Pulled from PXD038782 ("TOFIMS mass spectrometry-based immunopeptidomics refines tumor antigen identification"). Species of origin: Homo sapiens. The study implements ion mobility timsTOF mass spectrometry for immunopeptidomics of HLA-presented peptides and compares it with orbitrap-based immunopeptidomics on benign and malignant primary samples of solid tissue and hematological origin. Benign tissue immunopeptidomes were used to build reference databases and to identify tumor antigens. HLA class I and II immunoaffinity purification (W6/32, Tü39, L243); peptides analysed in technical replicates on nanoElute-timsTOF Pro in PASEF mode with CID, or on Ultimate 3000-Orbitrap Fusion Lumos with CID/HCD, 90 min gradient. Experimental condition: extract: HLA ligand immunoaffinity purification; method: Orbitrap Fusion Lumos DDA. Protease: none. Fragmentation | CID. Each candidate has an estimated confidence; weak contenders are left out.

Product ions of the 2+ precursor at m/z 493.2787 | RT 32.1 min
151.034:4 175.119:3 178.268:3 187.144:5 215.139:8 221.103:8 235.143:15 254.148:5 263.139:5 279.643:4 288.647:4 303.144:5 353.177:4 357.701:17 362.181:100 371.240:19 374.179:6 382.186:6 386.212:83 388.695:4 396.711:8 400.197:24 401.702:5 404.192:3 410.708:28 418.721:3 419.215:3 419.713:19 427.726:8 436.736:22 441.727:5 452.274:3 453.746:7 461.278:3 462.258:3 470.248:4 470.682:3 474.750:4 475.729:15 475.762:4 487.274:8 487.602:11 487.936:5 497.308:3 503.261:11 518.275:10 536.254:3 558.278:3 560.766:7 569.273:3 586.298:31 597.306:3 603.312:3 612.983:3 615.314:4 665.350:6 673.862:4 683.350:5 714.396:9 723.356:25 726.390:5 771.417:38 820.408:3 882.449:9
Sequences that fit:
- LTGPVM[Oxidation]PVR	99%
PTMs: oxidation on M6
Formula: C43H76N12O12S
Theoretical neutral mass: 984.5426 Da
Backbone bonds with an ion: 6 of 8
Precursor neutral mass: 984.543 Da
Residues whose order the peaks leave open: P4-V5, P7-V8
Peak identities: 175.119: y1 | 371.240: y3 | 518.275: y4 | 714.396: y6 | 357.701: y6^2+ | 771.417: y7 | 386.212: y7^2+ | 436.736: y8^2+ | 215.139: b2 | 615.314: b6 | 427.726: y8-H2O^2+ | 254.148: b3-H2O | 597.306: b6-H2O | 187.144: a2 | 461.278: p-CH4SO^2+